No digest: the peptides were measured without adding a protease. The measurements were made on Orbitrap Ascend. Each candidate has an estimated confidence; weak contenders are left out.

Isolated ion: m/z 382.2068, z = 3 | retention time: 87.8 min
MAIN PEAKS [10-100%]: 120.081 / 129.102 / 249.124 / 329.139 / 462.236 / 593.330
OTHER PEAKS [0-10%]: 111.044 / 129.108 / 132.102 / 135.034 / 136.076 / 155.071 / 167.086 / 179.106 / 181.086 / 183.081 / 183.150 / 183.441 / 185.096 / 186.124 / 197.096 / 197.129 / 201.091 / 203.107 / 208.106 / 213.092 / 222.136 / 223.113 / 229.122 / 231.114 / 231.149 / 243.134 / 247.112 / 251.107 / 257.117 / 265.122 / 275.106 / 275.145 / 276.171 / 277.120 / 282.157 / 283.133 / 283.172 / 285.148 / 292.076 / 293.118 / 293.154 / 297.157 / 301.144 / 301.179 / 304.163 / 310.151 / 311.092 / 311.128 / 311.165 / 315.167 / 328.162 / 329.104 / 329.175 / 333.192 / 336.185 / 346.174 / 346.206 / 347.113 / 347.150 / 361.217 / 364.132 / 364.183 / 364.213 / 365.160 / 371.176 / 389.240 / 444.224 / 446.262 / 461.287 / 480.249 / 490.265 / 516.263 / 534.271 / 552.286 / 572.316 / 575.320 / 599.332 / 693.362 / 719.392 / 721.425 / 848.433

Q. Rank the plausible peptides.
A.
1. FEFKFGKEL - 99%

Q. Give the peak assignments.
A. {"120.081": "imm F", "249.124": "a2", "593.330": "y5", "462.236": "int(FGKE)", "243.134": "y2-H2O", "446.262": "y4", "333.192": "int(KFG)", "490.265": "y8-H2O 2+", "534.271": "b4-H2O", "721.425": "y6", "389.240": "y3", "361.217": "y6 2+", "297.157": "int(GKE-H2O)", "315.167": "int(GKE)", "575.320": "y5-H2O", "461.287": "int(KFGK)", "552.286": "b4", "132.102": "y1", "277.120": "b2"}

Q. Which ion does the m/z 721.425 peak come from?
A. Peak m/z 721.425 -> y6: the last 6 residues (KFGKEL), charge 1+.